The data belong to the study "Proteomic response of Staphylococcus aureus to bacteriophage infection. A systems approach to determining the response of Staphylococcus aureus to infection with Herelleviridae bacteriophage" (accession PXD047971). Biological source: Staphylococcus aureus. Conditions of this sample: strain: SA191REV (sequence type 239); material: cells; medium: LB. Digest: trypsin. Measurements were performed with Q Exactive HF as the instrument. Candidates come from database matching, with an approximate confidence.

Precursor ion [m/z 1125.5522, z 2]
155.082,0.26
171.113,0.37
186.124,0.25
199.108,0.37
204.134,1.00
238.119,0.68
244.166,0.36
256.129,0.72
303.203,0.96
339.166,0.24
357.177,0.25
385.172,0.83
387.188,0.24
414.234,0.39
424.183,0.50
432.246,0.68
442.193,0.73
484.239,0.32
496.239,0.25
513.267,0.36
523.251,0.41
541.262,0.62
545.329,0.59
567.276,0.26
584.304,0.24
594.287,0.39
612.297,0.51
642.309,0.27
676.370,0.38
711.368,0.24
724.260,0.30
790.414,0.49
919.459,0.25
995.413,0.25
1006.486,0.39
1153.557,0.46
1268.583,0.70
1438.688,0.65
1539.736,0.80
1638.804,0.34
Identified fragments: internal GP at 155.082 | b2 at 171.113 | y2-H2O at 186.124 | internal PT at 199.108 | y2 at 204.134 | internal GPT-H2O at 238.119 | internal GPT at 256.129 | y3 at 303.203 | internal PTGE at 385.172 | internal TGEV at 387.188 | y4-H2O at 414.234 | y4 at 432.246 | internal PTGEV at 484.239 | y5 at 545.329 | a7 at 584.304 | b7-H2O at 594.287 | b7 at 612.297 | y6 at 676.370 | b8 at 711.368 | y7 at 790.414 | y8 at 919.459 | y9 at 1006.486 | y10 at 1153.557 | y11 at 1268.583 | y13 at 1438.688 | y14 at 1539.736 | y15 at 1638.804
Interpretation: AVGPTGEVTGIDFSENMLEVGK, probability 0.99
Modifications: none; Elemental formula: C97H156N24O35S; Precursor mass error: +0.6 ppm; Share of listed intensity explained: 74%; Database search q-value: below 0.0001; Organism: Staphylococcus aureus; Precursor neutral mass: 2249.090 Da; Order taken from the database: A1-V2, G3-E7, G10-I11, G21-K22